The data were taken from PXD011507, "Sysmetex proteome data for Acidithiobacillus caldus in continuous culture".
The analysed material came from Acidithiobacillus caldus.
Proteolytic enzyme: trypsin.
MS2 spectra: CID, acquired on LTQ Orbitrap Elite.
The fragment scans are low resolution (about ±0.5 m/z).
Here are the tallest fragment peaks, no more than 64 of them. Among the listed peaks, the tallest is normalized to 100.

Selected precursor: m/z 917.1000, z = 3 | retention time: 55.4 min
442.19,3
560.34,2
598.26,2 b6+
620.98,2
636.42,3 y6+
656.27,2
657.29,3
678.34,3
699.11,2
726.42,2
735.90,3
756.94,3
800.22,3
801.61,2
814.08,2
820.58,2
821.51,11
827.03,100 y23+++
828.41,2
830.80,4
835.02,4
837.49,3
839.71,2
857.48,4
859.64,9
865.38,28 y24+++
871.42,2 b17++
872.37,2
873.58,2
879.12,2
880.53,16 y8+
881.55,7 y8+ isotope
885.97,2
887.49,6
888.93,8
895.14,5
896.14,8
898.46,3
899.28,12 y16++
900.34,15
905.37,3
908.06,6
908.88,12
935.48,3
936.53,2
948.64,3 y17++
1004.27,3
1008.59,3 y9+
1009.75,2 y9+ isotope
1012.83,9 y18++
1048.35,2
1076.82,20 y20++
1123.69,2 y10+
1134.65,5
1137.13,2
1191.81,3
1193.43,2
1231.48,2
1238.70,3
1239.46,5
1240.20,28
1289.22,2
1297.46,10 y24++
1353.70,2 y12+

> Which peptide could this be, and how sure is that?
#1 GVDPNDGAQVERSADDDQPFSALAFK: 99%

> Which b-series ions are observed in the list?
b6 and b17.

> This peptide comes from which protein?
Elongation factor G (fusA, A0A1E7YXP9), residues 297 to 322.